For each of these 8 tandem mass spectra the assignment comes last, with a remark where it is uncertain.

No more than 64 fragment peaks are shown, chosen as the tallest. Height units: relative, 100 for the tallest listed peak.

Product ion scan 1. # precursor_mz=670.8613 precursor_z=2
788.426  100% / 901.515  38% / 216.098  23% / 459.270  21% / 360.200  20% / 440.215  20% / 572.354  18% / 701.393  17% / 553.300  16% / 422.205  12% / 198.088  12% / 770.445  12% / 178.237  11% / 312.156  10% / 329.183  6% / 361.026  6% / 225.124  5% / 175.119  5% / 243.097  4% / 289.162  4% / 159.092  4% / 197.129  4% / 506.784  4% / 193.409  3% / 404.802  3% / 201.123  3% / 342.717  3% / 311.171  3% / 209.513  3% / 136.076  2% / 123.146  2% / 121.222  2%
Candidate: (-17.03)-QISQLSEIVANR, 99%
Modifications: cyclisation to pyroglutamate on the N-terminus
Monoisotopic mass: 1339.7096 Da
Protein match: Trafficking protein particle complex subunit 8 (LOC113496471, A0A7E5VT83)
Organism: Trichoplusia ni
Residues whose order the peaks leave open: Q1-I2
Marked peaks:
788.426  100% [y7] / 901.515  38% [y8] / 216.098  23% [SQ internal] / 459.270  21% [y4] / 360.200  20% [y3] / 440.215  20% [b4] / 572.354  18% [y5] / 701.393  17% [y6] / 553.300  16% [b5] / 422.205  12% [b4-H2O] / 198.088  12% [SQ-H2O internal] / 770.445  12% [unknown] / 178.237  11% [unknown] / 312.156  10% [b3] / 329.183  6% [ISQ internal] / 361.026  6% [unknown] / 225.124  5% [b2] / 175.119  5% [y1] / 243.097  4% [unknown] / 289.162  4% [y2] / 159.092  4% [unknown] / 197.129  4% [a2] / 506.784  4% [unknown] / 193.409  3% [unknown] / 404.802  3% [unknown] / 201.123  3% [IS internal] / 342.717  3% [unknown] / 311.171  3% [ISQ-H2O internal] / 209.513  3% [unknown] / 136.076  2% [unknown] / 123.146  2% [unknown] / 121.222  2% [unknown]

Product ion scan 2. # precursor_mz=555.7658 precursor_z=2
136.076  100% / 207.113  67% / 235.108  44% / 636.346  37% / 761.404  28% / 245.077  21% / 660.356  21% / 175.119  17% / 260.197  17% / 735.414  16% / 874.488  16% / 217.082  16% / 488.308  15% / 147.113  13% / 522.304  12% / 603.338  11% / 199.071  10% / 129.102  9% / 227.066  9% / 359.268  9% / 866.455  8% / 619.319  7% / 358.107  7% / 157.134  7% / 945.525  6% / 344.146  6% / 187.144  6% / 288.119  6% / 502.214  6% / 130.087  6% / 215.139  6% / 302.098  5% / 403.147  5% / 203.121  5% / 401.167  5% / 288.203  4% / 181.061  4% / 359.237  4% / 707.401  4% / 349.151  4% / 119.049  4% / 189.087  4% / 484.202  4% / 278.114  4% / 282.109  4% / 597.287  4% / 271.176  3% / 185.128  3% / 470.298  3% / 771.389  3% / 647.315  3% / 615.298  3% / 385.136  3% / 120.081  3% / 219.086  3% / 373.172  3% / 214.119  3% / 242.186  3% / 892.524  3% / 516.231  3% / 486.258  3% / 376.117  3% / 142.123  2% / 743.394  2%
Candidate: EDMVNYALR, 99%
Modifications: none
Monoisotopic mass: 1109.5175 Da
Residues whose order the peaks leave open: E1-D2
Marked peaks:
136.076  100% [imm Y] / 207.113  67% [unknown] / 235.108  44% [unknown] / 636.346  37% [y5] / 761.404  28% [unknown] / 245.077  21% [b2] / 660.356  21% [unknown] / 175.119  17% [y1] / 260.197  17% [unknown] / 735.414  16% [y6] / 874.488  16% [unknown] / 217.082  16% [a2] / 488.308  15% [unknown] / 147.113  13% [unknown] / 522.304  12% [y4] / 603.338  11% [unknown] / 199.071  10% [unknown] / 129.102  9% [unknown] / 227.066  9% [b2-H2O] / 359.268  9% [unknown] / 866.455  8% [y7] / 619.319  7% [y5-NH3] / 358.107  7% [b3-H2O] / 157.134  7% [unknown] / 945.525  6% [unknown] / 344.146  6% [unknown] / 187.144  6% [unknown] / 288.119  6% [unknown] / 502.214  6% [unknown] / 130.087  6% [unknown] / 215.139  6% [unknown] / 302.098  5% [unknown] / 403.147  5% [unknown] / 203.121  5% [unknown] / 401.167  5% [unknown] / 288.203  4% [y2] / 181.061  4% [unknown] / 359.237  4% [y3] / 707.401  4% [unknown] / 349.151  4% [NYA internal] / 119.049  4% [unknown] / 189.087  4% [unknown] / 484.202  4% [unknown] / 278.114  4% [unknown] / 282.109  4% [unknown] / 597.287  4% [unknown] / 271.176  3% [y2-NH3] / 185.128  3% [unknown] / 470.298  3% [unknown] / 771.389  3% [unknown] / 647.315  3% [unknown] / 615.298  3% [unknown] / 385.136  3% [unknown] / 120.081  3% [unknown] / 219.086  3% [unknown] / 373.172  3% [unknown] / 214.119  3% [unknown] / 242.186  3% [unknown] / 892.524  3% [unknown] / 516.231  3% [unknown] / 486.258  3% [unknown] / 376.117  3% [b3] / 142.123  2% [unknown] / 743.394  2% [unknown]

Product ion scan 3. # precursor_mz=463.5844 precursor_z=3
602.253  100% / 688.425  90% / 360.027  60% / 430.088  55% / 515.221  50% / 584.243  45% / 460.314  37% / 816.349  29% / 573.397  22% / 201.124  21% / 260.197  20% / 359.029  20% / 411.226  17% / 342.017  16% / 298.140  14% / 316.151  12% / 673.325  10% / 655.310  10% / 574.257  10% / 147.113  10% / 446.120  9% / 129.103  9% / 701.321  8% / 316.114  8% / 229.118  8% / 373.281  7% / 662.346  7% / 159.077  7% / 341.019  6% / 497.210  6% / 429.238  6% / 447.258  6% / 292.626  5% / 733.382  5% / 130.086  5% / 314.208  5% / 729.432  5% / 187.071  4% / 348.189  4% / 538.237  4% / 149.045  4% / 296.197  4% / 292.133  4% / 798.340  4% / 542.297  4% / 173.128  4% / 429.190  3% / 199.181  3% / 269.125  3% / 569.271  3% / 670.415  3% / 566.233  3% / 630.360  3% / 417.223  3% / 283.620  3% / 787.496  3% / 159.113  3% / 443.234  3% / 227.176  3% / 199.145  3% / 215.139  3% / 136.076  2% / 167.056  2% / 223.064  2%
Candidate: ERGGDSVDISLLK, 99%
Modifications: none
Monoisotopic mass: 1387.7307 Da
Protein match: Cullin-4A (LOC113502053, A0A7E5WGH3)
Organism: Trichoplusia ni
Residues whose order the peaks leave open: E1-D5
Marked peaks:
602.253  100% [b6] / 688.425  90% [y6] / 360.027  60% [unknown] / 430.088  55% [unknown] / 515.221  50% [b5] / 584.243  45% [b6-H2O] / 460.314  37% [y4] / 816.349  29% [b8] / 573.397  22% [y5] / 201.124  21% [IS internal] / 260.197  20% [y2] / 359.029  20% [unknown] / 411.226  17% [unknown] / 342.017  16% [unknown] / 298.140  14% [DIS-H2O internal] / 316.151  12% [DIS internal] / 673.325  10% [a7] / 655.310  10% [unknown] / 574.257  10% [a6] / 147.113  10% [y1] / 446.120  9% [unknown] / 129.103  9% [y1-H2O] / 701.321  8% [b7] / 316.114  8% [unknown] / 229.118  8% [DI internal] / 373.281  7% [y3] / 662.346  7% [unknown] / 159.077  7% [unknown] / 341.019  6% [unknown] / 497.210  6% [b5-H2O] / 429.238  6% [DISL internal] / 447.258  6% [unknown] / 292.626  5% [b6-H2O++] / 733.382  5% [unknown] / 130.086  5% [y1-NH3] / 314.208  5% [ISL internal] / 729.432  5% [unknown] / 187.071  4% [unknown] / 348.189  4% [unknown] / 538.237  4% [unknown] / 149.045  4% [unknown] / 296.197  4% [ISL-H2O internal] / 292.133  4% [unknown] / 798.340  4% [b8-H2O] / 542.297  4% [unknown] / 173.128  4% [IS-CO internal] / 429.190  3% [unknown] / 199.181  3% [LL-CO internal] / 269.125  3% [b2-NH3] / 569.271  3% [unknown] / 670.415  3% [y6-H2O] / 566.233  3% [unknown] / 630.360  3% [unknown] / 417.223  3% [unknown] / 283.620  3% [unknown] / 787.496  3% [y7] / 159.113  3% [unknown] / 443.234  3% [unknown] / 227.176  3% [LL internal] / 199.145  3% [unknown] / 215.139  3% [unknown] / 136.076  2% [unknown] / 167.056  2% [unknown] / 223.064  2% [unknown]

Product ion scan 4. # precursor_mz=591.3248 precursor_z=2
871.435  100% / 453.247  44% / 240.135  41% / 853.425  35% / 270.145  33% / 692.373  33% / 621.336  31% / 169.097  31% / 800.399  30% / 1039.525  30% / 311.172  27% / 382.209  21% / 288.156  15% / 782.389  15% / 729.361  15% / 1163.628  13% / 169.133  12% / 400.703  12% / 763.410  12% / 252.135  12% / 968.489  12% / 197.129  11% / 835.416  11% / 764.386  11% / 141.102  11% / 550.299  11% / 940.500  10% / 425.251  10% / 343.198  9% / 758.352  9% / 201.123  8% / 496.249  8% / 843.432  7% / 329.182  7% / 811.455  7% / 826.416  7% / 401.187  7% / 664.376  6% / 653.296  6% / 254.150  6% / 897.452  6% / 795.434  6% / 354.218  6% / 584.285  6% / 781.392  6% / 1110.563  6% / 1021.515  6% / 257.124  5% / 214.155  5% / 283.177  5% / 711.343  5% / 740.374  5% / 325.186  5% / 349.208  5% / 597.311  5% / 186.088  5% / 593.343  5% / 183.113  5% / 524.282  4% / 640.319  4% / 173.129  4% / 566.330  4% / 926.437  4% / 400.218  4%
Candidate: QLETTFITTK, 90%
Modifications: none
Monoisotopic mass: 1180.6340 Da
Residues whose order the peaks leave open: Q1-L2, T4-I7, T8-K10
Marked peaks:
871.435  100% [unknown] / 453.247  44% [unknown] / 240.135  41% [unknown] / 853.425  35% [unknown] / 270.145  33% [unknown] / 692.373  33% [unknown] / 621.336  31% [unknown] / 169.097  31% [unknown] / 800.399  30% [unknown] / 1039.525  30% [unknown] / 311.172  27% [unknown] / 382.209  21% [unknown] / 288.156  15% [unknown] / 782.389  15% [unknown] / 729.361  15% [unknown] / 1163.628  13% [unknown] / 169.133  12% [unknown] / 400.703  12% [unknown] / 763.410  12% [unknown] / 252.135  12% [unknown] / 968.489  12% [unknown] / 197.129  11% [unknown] / 835.416  11% [unknown] / 764.386  11% [unknown] / 141.102  11% [unknown] / 550.299  11% [unknown] / 940.500  10% [y8] / 425.251  10% [unknown] / 343.198  9% [a3] / 758.352  9% [unknown] / 201.123  8% [unknown] / 496.249  8% [unknown] / 843.432  7% [unknown] / 329.182  7% [unknown] / 811.455  7% [y7] / 826.416  7% [unknown] / 401.187  7% [unknown] / 664.376  6% [unknown] / 653.296  6% [unknown] / 254.150  6% [unknown] / 897.452  6% [unknown] / 795.434  6% [unknown] / 354.218  6% [unknown] / 584.285  6% [unknown] / 781.392  6% [unknown] / 1110.563  6% [unknown] / 1021.515  6% [unknown] / 257.124  5% [unknown] / 214.155  5% [a2] / 283.177  5% [unknown] / 711.343  5% [unknown] / 740.374  5% [unknown] / 325.186  5% [unknown] / 349.208  5% [y3] / 597.311  5% [unknown] / 186.088  5% [unknown] / 593.343  5% [unknown] / 183.113  5% [unknown] / 524.282  4% [unknown] / 640.319  4% [unknown] / 173.129  4% [unknown] / 566.330  4% [unknown] / 926.437  4% [unknown] / 400.218  4% [unknown]

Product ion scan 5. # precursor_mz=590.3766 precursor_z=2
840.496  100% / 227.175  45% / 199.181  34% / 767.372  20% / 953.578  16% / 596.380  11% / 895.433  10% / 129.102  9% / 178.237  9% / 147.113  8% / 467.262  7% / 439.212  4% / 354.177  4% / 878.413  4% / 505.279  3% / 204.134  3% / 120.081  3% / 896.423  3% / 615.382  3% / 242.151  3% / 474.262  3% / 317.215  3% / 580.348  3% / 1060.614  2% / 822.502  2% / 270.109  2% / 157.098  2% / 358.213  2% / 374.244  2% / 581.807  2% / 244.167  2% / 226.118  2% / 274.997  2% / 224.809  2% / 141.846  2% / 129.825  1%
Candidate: LLLPQQLLNK, 99%
Modifications: none
Monoisotopic mass: 1178.7387 Da
Protein match: Sarcolemmal membrane-associated protein isoform X1 (LOC113498501, A0A7E5W147)
Organism: Trichoplusia ni
Residues whose order the peaks leave open: P4-Q5, Q6-L7, L8-N9
Marked peaks:
840.496  100% [y7] / 227.175  45% [b2] / 199.181  34% [a2] / 767.372  20% [unknown] / 953.578  16% [y8] / 596.380  11% [unknown] / 895.433  10% [unknown] / 129.102  9% [y1-H2O] / 178.237  9% [unknown] / 147.113  8% [y1] / 467.262  7% [LPQQ internal] / 439.212  4% [unknown] / 354.177  4% [PQQ internal] / 878.413  4% [unknown] / 505.279  3% [unknown] / 204.134  3% [unknown] / 120.081  3% [unknown] / 896.423  3% [unknown] / 615.382  3% [y5] / 242.151  3% [QL internal] / 474.262  3% [unknown] / 317.215  3% [unknown] / 580.348  3% [PQQLL internal] / 1060.614  2% [unknown] / 822.502  2% [unknown] / 270.109  2% [unknown] / 157.098  2% [unknown] / 358.213  2% [unknown] / 374.244  2% [y3] / 581.807  2% [unknown] / 244.167  2% [unknown] / 226.118  2% [PQ internal] / 274.997  2% [unknown] / 224.809  2% [unknown] / 141.846  2% [unknown] / 129.825  1% [unknown]

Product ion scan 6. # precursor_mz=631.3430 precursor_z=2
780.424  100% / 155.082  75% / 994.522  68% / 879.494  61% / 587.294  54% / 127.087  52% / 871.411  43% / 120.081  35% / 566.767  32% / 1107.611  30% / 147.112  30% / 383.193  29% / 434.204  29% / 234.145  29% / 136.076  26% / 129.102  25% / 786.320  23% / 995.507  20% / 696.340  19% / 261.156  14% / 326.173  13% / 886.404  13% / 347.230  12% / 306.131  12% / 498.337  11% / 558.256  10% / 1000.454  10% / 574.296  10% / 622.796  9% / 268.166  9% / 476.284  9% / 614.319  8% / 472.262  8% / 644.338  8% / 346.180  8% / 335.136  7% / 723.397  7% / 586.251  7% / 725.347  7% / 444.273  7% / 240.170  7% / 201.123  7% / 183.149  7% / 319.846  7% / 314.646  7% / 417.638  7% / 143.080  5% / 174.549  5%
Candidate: GPLDVGNYVISK, 99%
Modifications: none
Monoisotopic mass: 1260.6714 Da
Residues whose order the peaks leave open: G1-P2, N7-V9
Marked peaks:
780.424  100% [y7] / 155.082  75% [b2] / 994.522  68% [y9] / 879.494  61% [y8] / 587.294  54% [unknown] / 127.087  52% [a2] / 871.411  43% [unknown] / 120.081  35% [unknown] / 566.767  32% [unknown] / 1107.611  30% [y10] / 147.112  30% [y1] / 383.193  29% [b4] / 434.204  29% [VGNY internal] / 234.145  29% [y2] / 136.076  26% [imm Y] / 129.102  25% [y1-H2O] / 786.320  23% [unknown] / 995.507  20% [unknown] / 696.340  19% [unknown] / 261.156  14% [unknown] / 326.173  13% [PLD internal] / 886.404  13% [unknown] / 347.230  12% [y3] / 306.131  12% [unknown] / 498.337  11% [unknown] / 558.256  10% [unknown] / 1000.454  10% [unknown] / 574.296  10% [unknown] / 622.796  9% [unknown] / 268.166  9% [b3] / 476.284  9% [unknown] / 614.319  8% [unknown] / 472.262  8% [unknown] / 644.338  8% [unknown] / 346.180  8% [unknown] / 335.136  7% [GNY internal] / 723.397  7% [y6] / 586.251  7% [unknown] / 725.347  7% [unknown] / 444.273  7% [unknown] / 240.170  7% [a3] / 201.123  7% [IS internal] / 183.149  7% [unknown] / 319.846  7% [unknown] / 314.646  7% [unknown] / 417.638  7% [unknown] / 143.080  5% [unknown] / 174.549  5% [unknown]

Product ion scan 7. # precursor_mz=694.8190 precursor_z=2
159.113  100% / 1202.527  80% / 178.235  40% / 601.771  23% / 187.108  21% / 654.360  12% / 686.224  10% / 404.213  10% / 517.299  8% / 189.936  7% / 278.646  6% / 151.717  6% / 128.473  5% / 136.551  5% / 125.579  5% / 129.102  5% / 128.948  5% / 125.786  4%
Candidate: VSHM(+15.99)DVATMEPR, 35% / VSHMDVATM(+15.99)EPR, 25% / other, 40%
Marked peaks (best match):
159.113  100% [a2] / 1202.527  80% [y10] / 178.235  40% [unknown] / 601.771  23% [y10++] / 187.108  21% [b2] / 654.360  12% [unknown] / 686.224  10% [unknown] / 404.213  10% [unknown] / 517.299  8% [unknown] / 189.936  7% [unknown] / 278.646  6% [unknown] / 151.717  6% [unknown] / 128.473  5% [unknown] / 136.551  5% [unknown] / 125.579  5% [unknown] / 129.102  5% [unknown] / 128.948  5% [unknown] / 125.786  4% [unknown]

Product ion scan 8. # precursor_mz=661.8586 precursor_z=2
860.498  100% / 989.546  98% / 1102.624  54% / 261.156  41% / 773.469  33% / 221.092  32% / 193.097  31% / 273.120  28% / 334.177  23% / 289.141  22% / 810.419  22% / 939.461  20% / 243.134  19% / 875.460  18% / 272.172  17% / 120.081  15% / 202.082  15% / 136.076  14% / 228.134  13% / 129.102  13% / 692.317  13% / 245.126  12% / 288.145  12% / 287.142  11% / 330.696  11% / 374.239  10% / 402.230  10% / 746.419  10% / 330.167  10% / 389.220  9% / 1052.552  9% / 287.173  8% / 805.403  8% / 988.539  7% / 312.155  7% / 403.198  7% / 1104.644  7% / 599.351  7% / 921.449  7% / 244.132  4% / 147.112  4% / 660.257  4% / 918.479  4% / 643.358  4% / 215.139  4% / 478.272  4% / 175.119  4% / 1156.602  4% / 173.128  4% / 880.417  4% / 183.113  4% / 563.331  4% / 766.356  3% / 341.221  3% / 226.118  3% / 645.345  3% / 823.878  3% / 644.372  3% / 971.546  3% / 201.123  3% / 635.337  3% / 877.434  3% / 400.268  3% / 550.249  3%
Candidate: GYLESLPYKPR, 99%
Modifications: none
Monoisotopic mass: 1321.7030 Da
Residues whose order the peaks leave open: G1-Y2
Marked peaks:
860.498  100% [y7] / 989.546  98% [y8] / 1102.624  54% [y9] / 261.156  41% [unknown] / 773.469  33% [y6] / 221.092  32% [b2] / 193.097  31% [a2] / 273.120  28% [unknown] / 334.177  23% [b3] / 289.141  22% [unknown] / 810.419  22% [unknown] / 939.461  20% [unknown] / 243.134  19% [LE internal] / 875.460  18% [unknown] / 272.172  17% [y2] / 120.081  15% [unknown] / 202.082  15% [unknown] / 136.076  14% [imm Y] / 228.134  13% [unknown] / 129.102  13% [unknown] / 692.317  13% [unknown] / 245.126  12% [unknown] / 288.145  12% [unknown] / 287.142  11% [unknown] / 330.696  11% [y5++] / 374.239  10% [unknown] / 402.230  10% [unknown] / 746.419  10% [unknown] / 330.167  10% [LES internal] / 389.220  9% [PYK internal] / 1052.552  9% [unknown] / 287.173  8% [unknown] / 805.403  8% [unknown] / 988.539  7% [unknown] / 312.155  7% [LES-H2O internal] / 403.198  7% [unknown] / 1104.644  7% [unknown] / 599.351  7% [unknown] / 921.449  7% [unknown] / 244.132  4% [unknown] / 147.112  4% [unknown] / 660.257  4% [unknown] / 918.479  4% [unknown] / 643.358  4% [y5-NH3] / 215.139  4% [LE-CO internal] / 478.272  4% [unknown] / 175.119  4% [y1] / 1156.602  4% [unknown] / 173.128  4% [SL-CO internal] / 880.417  4% [unknown] / 183.113  4% [SL-H2O internal] / 563.331  4% [y4] / 766.356  3% [unknown] / 341.221  3% [unknown] / 226.118  3% [unknown] / 645.345  3% [unknown] / 823.878  3% [unknown] / 644.372  3% [unknown] / 971.546  3% [unknown] / 201.123  3% [SL internal] / 635.337  3% [unknown] / 877.434  3% [unknown] / 400.268  3% [y3] / 550.249  3% [b5]

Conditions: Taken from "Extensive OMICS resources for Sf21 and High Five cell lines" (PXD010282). Organisms in this study: Spodoptera frugiperda and Trichoplusia ni. Digestion enzyme: trypsin. Fragments with a clear isotope pattern were recalculated as singly charged ions.